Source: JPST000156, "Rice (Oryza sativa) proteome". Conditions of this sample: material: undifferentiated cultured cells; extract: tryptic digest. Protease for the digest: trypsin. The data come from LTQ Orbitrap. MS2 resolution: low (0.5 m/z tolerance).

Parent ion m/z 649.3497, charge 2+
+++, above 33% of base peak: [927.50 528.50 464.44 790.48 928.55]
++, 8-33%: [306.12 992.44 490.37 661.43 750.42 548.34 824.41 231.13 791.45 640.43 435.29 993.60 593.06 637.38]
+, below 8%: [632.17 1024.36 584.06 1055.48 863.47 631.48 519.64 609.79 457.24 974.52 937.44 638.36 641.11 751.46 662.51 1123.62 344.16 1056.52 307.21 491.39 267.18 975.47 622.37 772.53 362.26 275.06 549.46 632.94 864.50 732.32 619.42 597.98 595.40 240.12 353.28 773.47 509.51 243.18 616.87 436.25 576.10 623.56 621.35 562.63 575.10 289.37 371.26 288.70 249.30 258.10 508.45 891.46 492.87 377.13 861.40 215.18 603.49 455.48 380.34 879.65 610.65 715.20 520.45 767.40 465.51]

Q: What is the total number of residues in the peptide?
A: The peptide is 10 residues long.

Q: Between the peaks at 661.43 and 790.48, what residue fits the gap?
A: The gap is 129.05, which matches glutamate (E), residue mass 129.04.

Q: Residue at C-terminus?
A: That is arginine (R).

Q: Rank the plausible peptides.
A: {"LEKHELLEMR": "almost certain"}

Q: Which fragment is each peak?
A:
306.12 y(2)
435.29 y(3)
436.25 y(3) isotope
464.44 y(7)²⁺
490.37 b(4)-H2O
528.50 y(8)²⁺
548.34 y(4)
549.46 y(4) isotope
593.06 y(9)²⁺
637.38 b(5)
638.36 b(5) isotope
640.43 p-H2O²⁺
661.43 y(5)
662.51 y(5) isotope
750.42 b(6)
751.46 b(6) isotope
772.53 y(6)-H2O
790.48 y(6)
791.45 y(6) isotope
863.47 b(7)
864.50 b(7) isotope
927.50 y(7)
928.55 y(7) isotope
974.52 b(8)-H2O
992.44 b(8)
993.60 b(8) isotope
1055.48 y(8)
1056.52 y(8) isotope
1123.62 b(9)

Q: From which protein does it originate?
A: Clathrin heavy chain 2 (Os12g0104800, Q2QYW2), residues 1513 to 1522; number of other genes with the same peptide: 3.